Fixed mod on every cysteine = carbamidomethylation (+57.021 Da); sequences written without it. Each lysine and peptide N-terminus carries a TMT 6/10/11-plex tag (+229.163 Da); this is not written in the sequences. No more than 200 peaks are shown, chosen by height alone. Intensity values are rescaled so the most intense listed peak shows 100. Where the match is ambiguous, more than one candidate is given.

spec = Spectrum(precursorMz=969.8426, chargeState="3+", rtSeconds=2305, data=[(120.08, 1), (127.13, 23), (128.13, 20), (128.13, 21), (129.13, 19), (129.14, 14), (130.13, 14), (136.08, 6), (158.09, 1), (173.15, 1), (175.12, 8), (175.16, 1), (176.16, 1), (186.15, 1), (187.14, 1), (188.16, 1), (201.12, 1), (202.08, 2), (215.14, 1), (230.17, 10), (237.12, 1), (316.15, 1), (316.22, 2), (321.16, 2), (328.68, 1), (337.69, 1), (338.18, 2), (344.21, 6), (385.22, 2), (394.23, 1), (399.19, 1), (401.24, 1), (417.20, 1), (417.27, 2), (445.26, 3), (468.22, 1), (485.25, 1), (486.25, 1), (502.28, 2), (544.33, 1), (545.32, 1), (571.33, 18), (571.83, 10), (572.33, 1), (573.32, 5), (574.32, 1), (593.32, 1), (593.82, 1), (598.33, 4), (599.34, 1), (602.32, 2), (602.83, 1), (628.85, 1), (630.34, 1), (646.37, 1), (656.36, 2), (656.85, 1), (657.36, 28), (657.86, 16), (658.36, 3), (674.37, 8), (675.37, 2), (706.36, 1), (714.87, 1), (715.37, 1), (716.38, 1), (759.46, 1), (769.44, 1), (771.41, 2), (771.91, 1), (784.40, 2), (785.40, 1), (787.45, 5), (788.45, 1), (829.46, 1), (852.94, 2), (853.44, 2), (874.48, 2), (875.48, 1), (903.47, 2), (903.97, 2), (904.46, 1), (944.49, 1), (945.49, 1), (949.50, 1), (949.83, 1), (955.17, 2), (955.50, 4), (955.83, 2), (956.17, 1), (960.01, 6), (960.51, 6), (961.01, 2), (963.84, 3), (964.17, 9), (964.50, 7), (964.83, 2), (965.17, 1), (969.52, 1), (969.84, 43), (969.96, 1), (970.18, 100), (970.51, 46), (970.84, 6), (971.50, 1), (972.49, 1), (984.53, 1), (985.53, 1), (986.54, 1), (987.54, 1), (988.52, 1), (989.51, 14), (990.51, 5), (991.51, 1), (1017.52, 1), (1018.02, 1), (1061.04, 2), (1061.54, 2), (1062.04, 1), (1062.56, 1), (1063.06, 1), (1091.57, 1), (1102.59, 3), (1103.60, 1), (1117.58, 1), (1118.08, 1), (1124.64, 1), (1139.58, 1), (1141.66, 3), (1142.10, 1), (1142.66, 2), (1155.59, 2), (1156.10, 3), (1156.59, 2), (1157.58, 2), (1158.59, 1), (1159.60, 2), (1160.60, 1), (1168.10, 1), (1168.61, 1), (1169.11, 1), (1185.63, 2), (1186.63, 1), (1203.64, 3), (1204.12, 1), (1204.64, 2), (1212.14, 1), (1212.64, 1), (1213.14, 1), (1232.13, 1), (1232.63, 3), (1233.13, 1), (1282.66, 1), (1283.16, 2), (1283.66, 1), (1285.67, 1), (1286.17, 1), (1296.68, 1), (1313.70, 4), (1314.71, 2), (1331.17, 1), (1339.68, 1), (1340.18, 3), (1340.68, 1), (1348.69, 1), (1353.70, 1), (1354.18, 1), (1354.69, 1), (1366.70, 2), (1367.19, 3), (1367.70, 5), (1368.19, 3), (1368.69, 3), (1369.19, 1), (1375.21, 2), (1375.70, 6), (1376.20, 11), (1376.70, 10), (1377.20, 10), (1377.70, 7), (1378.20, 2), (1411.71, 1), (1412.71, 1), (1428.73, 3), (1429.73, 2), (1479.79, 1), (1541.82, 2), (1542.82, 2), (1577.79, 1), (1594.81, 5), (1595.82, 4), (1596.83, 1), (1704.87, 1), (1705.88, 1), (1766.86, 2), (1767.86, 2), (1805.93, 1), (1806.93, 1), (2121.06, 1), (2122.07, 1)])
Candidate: NTGATISDITYLDGDKGELFYR - uncertain, 50% or NTGATLSDITYLDGDKGELFYR - uncertain, 50%
Neutral mass: 2906.506 Da
Assignments under the best match: 120.08 F immonium; 127.13 reporter ion; 128.13 reporter ion; 128.13 reporter ion; 129.13 reporter ion; 129.14 reporter ion; 130.13 reporter ion; 136.08 Y immonium; 158.09 y1-NH3; 175.12 y1; 187.14 TI-CO internal; 201.12 IS internal; 215.14 TI internal; 230.17 whole tag; 316.15 ISD internal; 316.22 a1; 321.16 y2-NH3; 338.18 y2; 344.21 b1; 417.20 TISD internal; 417.27 a2; 445.26 b2; 468.22 y3-NH3; 485.25 y3; 486.25 y3 M+1; 502.28 b3; 544.33 KGE internal; 545.32 a4; 571.33 y7 2+; 571.83 y7 2+ M+1; 572.33 y7 2+ M+2; 573.32 b4; 574.32 b4 M+1; 598.33 y4; 599.34 y4 M+1; 628.85 y8 2+; 646.37 a5; 656.36 b5-H2O; 657.36 y9 2+; 657.86 y9 2+ M+1; 658.36 y9 2+ M+2; 674.37 b5; 675.37 b5 M+1; 706.36 y10-NH3 2+; 714.87 y10 2+; 715.37 y10 2+ M+1; 759.46 a6; 769.44 b6-H2O; 771.41 y11 2+; 771.91 y11 2+ M+1; 784.40 y6; 785.40 y6 M+1; 787.45 b6; 788.45 b6 M+1; 852.94 y12 2+; 853.44 y12 2+ M+1; 874.48 b7; 875.48 b7 M+1; 903.47 y13 2+; 903.97 y13 2+ M+1; 904.46 y13 2+ M+2; 960.01 y14 2+; 960.51 y14 2+ M+1; 961.01 y14 2+ M+2; 963.84 p-H2O 3+; 964.17 p-NH3 3+; 964.50 p-NH3 3+ M+1; 964.83 p-NH3 3+ M+2; 965.17 p-NH3 3+ M+3; 969.84 p 3+; 970.18 p 3+ M+1; 970.51 p 3+ M+2; 970.84 p 3+ M+3; 971.50 b8-H2O; 989.51 b8; 990.51 b8 M+1; 991.51 b8 M+2; 1017.52 y15 2+; 1018.02 y15 2+ M+1; 1061.04 y16 2+; 1061.54 y16 2+ M+1; 1062.04 y16 2+ M+2; 1062.56 b16 2+; 1063.06 b16 2+ M+1; 1102.59 b9; 1103.60 b9 M+1; 1117.58 y17 2+; 1118.08 y17 2+ M+1; 1124.64 y7-NH3; 1141.66 y7; 1142.66 y7 M+1; 1155.59 b18 2+; 1156.10 b18 2+ M+1; 1159.60 y18-NH3 2+; 1168.10 y18 2+; 1168.61 y18 2+ M+1; 1169.11 y18 2+ M+2; 1185.63 b10-H2O; 1186.63 b10-H2O M+1; 1203.64 b10; 1204.64 b10 M+1; 1212.14 b19 2+; 1212.64 b19 2+ M+1; 1213.14 b19 2+ M+2; 1232.13 y20 2+; 1232.63 y20 2+ M+1; 1233.13 y20 2+ M+2; 1282.66 y21 2+; 1283.16 y21 2+ M+1; 1283.66 y21 2+ M+2; 1285.67 b20 2+; 1286.17 b20 2+ M+1; 1296.68 y9-NH3; 1313.70 y9; 1314.71 y9 M+1; 1348.69 b11-H2O; 1366.70 b11; 1411.71 y10-NH3; 1412.71 y10-NH3 M+1; 1428.73 y10; 1429.73 y10 M+1; 1479.79 b12; 1541.82 y11; 1542.82 y11 M+1; 1577.79 b13-NH3; 1594.81 b13; 1595.82 b13 M+1; 1596.83 b13 M+2; 1704.87 y12; 1705.88 y12 M+1; 1766.86 b15; 1767.86 b15 M+1; 1805.93 y13; 1806.93 y13 M+1; 2121.06 y16; 2122.07 y16 M+1

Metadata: The specimen is from Chryseobacterium sp. P567. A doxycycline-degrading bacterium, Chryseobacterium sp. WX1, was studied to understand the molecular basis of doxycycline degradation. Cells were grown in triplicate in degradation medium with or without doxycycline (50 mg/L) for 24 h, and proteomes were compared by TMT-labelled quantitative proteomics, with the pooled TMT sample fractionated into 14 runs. Sample details: strain: WX1; material: cells; time: 24 h; medium: doxycycline degradation medium. Digestion was done with trypsin. Mass spectrometer: Orbitrap Exploris 480. Fragmentation method: HCD.